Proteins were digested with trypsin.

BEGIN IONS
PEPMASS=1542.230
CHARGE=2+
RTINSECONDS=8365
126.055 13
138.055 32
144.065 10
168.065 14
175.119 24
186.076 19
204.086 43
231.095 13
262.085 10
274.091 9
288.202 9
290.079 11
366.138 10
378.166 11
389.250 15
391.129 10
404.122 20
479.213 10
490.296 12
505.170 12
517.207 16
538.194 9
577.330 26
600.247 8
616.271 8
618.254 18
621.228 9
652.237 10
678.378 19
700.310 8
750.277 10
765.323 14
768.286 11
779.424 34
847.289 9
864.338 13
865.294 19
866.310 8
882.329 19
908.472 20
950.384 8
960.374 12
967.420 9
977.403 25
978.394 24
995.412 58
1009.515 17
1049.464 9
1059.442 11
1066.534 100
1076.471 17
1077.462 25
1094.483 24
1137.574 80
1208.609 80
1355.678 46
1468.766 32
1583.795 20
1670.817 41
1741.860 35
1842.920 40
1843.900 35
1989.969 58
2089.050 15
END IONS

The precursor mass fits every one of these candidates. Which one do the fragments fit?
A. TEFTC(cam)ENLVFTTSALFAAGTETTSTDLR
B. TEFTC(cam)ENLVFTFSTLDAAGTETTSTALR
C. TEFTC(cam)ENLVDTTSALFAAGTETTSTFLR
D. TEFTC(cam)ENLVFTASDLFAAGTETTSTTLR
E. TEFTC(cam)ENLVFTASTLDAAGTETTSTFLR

TEFTC(cam)ENLVFTASDLFAAGTETTSTTLR, labeled D.

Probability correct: 99%
Marked peaks: y1 175.119, b2 231.095, int(TC(cam)) 262.085, y2 288.202, int(C(cam)E) 290.079, b3 378.166, y3 389.250, int(TC(cam)E) 391.129, int(C(cam)EN) 404.122, b4 479.213, y4 490.296, int(TC(cam)EN) 505.170, int(C(cam)ENL) 517.207, int(EFTC(cam)) 538.194, y5 577.330, b5-H2O 621.228, y6 678.378, b6-H2O 750.277, b6 768.286, y7 779.424, b7 882.329, y8 908.472, a8 967.420, b8-H2O 977.403, b8-NH3 978.394, b8 995.412, y9 1009.515, y10 1066.534, b9-H2O 1076.471, b9-NH3 1077.462, b9 1094.483, y11 1137.574, y12 1208.609, y13 1355.678, y14 1468.766, y15 1583.795, y16 1670.817, y17 1741.860, y18 1842.920, y19 1989.969, y20 2089.050